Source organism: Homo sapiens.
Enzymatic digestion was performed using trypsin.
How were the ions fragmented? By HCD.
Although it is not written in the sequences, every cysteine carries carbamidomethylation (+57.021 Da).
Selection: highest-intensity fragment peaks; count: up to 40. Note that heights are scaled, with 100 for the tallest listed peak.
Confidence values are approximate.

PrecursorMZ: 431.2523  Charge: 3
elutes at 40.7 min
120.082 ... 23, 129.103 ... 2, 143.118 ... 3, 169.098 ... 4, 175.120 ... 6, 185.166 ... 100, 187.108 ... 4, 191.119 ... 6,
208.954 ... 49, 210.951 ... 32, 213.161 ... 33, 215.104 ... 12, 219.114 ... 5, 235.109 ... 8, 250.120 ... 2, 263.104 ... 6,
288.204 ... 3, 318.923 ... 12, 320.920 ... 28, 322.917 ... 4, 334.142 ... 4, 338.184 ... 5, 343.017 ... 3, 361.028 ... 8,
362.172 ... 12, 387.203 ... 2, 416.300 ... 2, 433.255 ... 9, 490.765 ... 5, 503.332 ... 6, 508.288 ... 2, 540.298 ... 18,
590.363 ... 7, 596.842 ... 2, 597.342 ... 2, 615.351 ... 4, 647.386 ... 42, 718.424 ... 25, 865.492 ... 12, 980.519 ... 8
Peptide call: VIVDFAGSSKLR
Match confidence: 99%
Alternative assignments: nothing close
Modifications: none
Chemical formula: C58H98N16O17
Calculated monoisotopic mass: 1290.7296 Da
Precursor error: +4.2 ppm
Intensity explained: 67%
Backbone bonds with an ion: 11 of 11
Species: Homo sapiens
Assignments:
120.082 ... 23 (imm(F)), 129.103 ... 2 (?), 143.118 ... 3 (?), 169.098 ... 4 (?), 175.120 ... 6 (y1), 185.166 ... 100 (a2), 187.108 ... 4 (internal VD-CO), 191.119 ... 6 (internal FA-CO),
208.954 ... 49 (?), 210.951 ... 32 (?), 213.161 ... 33 (b2), 215.104 ... 12 (internal VD), 219.114 ... 5 (internal FA), 235.109 ... 8 (internal DF-CO), 250.120 ... 2 (?), 263.104 ... 6 (internal DF),
288.204 ... 3 (y2), 318.923 ... 12 (?), 320.920 ... 28 (?), 322.917 ... 4 (?), 334.142 ... 4 (internal DFA), 338.184 ... 5 (?), 343.017 ... 3 (?), 361.028 ... 8 (?),
362.172 ... 12 (internal VDF), 387.203 ... 2 (?), 416.300 ... 2 (y3), 433.255 ... 9 (?), 490.765 ... 5 (y9^2), 503.332 ... 6 (y4), 508.288 ... 2 (?), 540.298 ... 18 (y10^2),
590.363 ... 7 (y5), 596.842 ... 2 (y11^2), 597.342 ... 2 (y11^2+i), 615.351 ... 4 (?), 647.386 ... 42 (y6), 718.424 ... 25 (y7), 865.492 ... 12 (y8), 980.519 ... 8 (y9)